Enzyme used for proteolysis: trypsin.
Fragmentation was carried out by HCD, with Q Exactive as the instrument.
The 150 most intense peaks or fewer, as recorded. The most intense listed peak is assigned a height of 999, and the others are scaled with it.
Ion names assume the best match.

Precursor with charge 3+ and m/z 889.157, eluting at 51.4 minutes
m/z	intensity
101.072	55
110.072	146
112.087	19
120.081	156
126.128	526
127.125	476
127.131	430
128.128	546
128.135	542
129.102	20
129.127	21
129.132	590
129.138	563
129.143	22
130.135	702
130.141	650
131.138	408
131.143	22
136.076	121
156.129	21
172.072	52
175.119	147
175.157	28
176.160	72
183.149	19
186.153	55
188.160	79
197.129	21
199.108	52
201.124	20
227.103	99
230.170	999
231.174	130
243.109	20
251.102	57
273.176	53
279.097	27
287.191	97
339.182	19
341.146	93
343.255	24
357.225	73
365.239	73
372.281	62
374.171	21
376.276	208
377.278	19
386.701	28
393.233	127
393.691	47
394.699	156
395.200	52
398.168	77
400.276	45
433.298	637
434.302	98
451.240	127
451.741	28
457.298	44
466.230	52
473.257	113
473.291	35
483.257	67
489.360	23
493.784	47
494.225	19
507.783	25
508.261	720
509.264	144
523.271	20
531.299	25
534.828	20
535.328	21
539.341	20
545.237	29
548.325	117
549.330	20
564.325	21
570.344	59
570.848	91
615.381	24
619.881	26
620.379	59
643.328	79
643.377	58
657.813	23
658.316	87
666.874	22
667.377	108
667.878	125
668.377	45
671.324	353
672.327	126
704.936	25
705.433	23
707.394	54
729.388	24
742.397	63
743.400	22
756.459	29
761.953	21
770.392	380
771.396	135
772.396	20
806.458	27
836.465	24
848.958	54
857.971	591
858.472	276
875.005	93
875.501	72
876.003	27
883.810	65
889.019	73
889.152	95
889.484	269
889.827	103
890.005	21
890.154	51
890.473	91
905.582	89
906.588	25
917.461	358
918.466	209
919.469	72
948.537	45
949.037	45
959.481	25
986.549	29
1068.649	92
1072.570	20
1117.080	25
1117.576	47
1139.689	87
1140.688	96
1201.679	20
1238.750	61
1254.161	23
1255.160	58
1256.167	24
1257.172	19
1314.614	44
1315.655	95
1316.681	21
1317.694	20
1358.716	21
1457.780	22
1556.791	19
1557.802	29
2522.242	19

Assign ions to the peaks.
imm. F	120.081
reporter ion	126.128
reporter ion	127.125
reporter ion	127.131
reporter ion	128.128
reporter ion	128.135
reporter ion	129.127
reporter ion	129.132
reporter ion	129.138
reporter ion	129.143
reporter ion	130.135
reporter ion	130.141
reporter ion	131.138
reporter ion	131.143
imm. Y	136.076
internal NG	172.072
internal PE-CO	199.108
internal PE	227.103
intact tag	230.170
intact tag 13C	231.174
internal DY-CO	251.102
internal DY	279.097
internal PEN	341.146
a_1	365.239
internal FPE	374.171
y_1	376.276
y_1 13C	377.278
b_1	393.233
internal PENG	398.168
y_2	433.298
y_2 13C	434.302
internal K(tmt)D	473.291
b_2	508.261
b_2 13C	509.264
y_3-NH3	531.299
y_5 2+	534.828
y_5 2+ 13C	535.328
y_3	548.325
y_3 13C	549.330
y_6 2+	570.344
y_7 2+	619.881
a_3	643.328
b_3	671.324
b_3 13C	672.327
y_9 2+	704.936
y_9 2+ 13C	705.433
internal AYK(tmt)D	707.394
a_4	742.397
a_4 13C	743.400
y_10 2+	761.953
b_4	770.392
b_4 13C	771.396
b_4 13C2	772.396
y_12 2+	875.005
y_12 2+ 13C	875.501
y_12 2+ 13C2	876.003
parent 3+	889.152
parent 3+ 13C	889.484
parent 3+ 13C2	889.827
parent 3+ 13C3	890.154
y_4	905.582
y_4 13C	906.588
b_5	917.461
b_5 13C	918.466
b_5 13C2	919.469
y_13 2+	948.537
y_13 2+ 13C	949.037
y_5	1068.649
b_15 2+	1117.080
b_15 2+ 13C	1117.576
y_6	1139.689
y_6 13C	1140.688
y_7	1238.750
b_9	1314.614

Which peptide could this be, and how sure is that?
(tmt)-YDYVFPENGLVAYK(tmt)DGK(tmt) (99%)